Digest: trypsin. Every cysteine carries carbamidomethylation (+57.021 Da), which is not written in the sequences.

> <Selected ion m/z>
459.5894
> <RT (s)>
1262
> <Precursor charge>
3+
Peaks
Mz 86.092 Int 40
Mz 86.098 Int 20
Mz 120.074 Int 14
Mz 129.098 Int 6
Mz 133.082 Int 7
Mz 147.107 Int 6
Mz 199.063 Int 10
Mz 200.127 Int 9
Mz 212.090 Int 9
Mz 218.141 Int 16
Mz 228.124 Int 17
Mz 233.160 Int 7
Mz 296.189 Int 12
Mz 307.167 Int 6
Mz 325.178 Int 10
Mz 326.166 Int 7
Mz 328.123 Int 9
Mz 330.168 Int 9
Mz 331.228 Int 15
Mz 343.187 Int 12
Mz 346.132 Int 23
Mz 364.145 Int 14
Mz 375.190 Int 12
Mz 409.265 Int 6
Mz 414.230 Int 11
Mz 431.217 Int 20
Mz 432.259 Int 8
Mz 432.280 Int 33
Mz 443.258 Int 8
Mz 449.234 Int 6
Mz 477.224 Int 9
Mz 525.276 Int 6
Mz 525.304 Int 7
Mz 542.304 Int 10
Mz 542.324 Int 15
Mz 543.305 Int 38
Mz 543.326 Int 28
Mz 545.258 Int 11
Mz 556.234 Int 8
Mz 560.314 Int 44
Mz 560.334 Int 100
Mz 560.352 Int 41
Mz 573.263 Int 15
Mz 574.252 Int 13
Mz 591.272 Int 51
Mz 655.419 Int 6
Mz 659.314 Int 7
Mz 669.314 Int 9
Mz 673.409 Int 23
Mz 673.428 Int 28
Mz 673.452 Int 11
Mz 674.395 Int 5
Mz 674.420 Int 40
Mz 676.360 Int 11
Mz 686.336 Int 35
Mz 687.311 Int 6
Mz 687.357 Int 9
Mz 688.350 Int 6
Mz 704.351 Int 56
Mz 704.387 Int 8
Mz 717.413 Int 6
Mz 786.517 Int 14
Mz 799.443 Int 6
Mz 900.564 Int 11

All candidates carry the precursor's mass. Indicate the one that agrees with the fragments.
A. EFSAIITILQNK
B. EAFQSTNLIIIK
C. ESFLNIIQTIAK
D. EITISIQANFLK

Option C. Matched b and y ions per candidate: 1 for A, 0 for B, 9 for C and 0 for D.

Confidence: 99%
Ions assigned:
331.228 → y3
432.280 → y4
560.334 → y5
673.428 → y6
786.517 → y7
900.564 → y8
364.145 → b3
477.224 → b4
591.272 → b5
704.351 → b6
542.324 → y5-H2O
543.305 → y5-NH3
655.419 → y6-H2O
346.132 → b3-H2O
573.263 → b5-H2O
574.252 → b5-NH3
686.336 → b6-H2O
799.443 → b7-H2O
449.234 → a4
676.360 → a6
414.230 → internal QTIA
86.098 → imm. L/I